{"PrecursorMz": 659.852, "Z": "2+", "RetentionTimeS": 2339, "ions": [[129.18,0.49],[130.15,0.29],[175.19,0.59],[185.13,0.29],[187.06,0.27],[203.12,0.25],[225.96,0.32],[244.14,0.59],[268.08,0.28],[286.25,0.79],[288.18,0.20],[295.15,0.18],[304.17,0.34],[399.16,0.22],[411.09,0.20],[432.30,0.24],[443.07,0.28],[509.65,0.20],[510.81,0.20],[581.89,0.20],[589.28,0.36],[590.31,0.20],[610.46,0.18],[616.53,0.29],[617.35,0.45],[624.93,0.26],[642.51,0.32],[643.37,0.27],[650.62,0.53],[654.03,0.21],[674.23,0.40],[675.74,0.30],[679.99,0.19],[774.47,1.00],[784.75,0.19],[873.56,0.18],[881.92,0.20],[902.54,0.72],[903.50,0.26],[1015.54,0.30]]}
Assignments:
- y1 or a2, 175.19
- b2-H2O, 185.13
- b2, 203.12
- b3-H2O, 286.25
- y2, 288.18
- b3, 304.17
- y5, 589.28
- p-H2O++, 650.62
- y7, 774.47
- y8, 902.54
- y8 iso1, 903.50
- y9, 1015.54
Proposed sequence: TTTIQNATAEIR (confidence 99%)
Elemental formula: C54H95N17O21; Matched intensity: 43%; Protein's organism: Methylorubrum extorquens; Measured neutral mass: 1317.689 Da; Stretches of unproven order: N6-A7, T8-E10, I11-R12

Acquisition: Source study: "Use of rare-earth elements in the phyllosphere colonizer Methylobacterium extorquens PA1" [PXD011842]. organism=Methylorubrum extorquens PA1. Conditions of this sample: strain: PA1; material: bacterial cells. The enzyme used for digestion was trypsin. Acquired on Orbitrap Fusion with HCD. MS2 resolution: low (0.5 m/z tolerance).